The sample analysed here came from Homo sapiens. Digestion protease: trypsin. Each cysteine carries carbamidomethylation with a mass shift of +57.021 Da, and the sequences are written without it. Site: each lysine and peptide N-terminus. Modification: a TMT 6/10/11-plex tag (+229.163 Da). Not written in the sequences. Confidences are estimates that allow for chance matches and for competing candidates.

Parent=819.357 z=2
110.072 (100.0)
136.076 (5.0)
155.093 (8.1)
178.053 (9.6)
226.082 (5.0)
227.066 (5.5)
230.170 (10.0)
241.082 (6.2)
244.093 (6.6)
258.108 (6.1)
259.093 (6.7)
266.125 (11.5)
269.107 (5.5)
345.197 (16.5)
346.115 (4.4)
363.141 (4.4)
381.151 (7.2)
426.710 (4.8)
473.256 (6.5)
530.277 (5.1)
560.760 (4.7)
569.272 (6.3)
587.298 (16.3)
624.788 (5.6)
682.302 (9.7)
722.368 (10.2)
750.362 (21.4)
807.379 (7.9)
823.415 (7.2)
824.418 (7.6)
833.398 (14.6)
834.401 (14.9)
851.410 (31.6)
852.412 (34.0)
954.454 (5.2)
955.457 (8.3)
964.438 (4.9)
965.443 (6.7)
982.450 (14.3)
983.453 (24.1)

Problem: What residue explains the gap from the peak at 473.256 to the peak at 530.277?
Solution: A residue mass of 57.021, that of glycine (G), matches the observed gap of 57.021.

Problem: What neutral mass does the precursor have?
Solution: Mass (neutral) 1636.699 Da, computed as (m/z − 1.00728) × 2.

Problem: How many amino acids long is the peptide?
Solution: The peptide has 12 residues.

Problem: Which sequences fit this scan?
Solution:
#1 DQGGYTMHQDQE (confidence 99%)

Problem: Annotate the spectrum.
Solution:
ion	m/z
imm(H)	110.07
imm(Y)	136.08
cleaved tag	230.17
int QD	244.09
y2-H2O	258.11
y2-NH3	259.09
int HQ	266.13
int MH	269.11
b1	345.20
int HQD	381.15
b2	473.26
b3	530.28
b4	587.30
a5	722.37
b5	750.36
a6	823.42
a6 13C	824.42
b6-H2O	833.40
b6-H2O 13C	834.40
b6	851.41
b6 13C	852.41
a7	954.45
b7-H2O	964.44
b7	982.45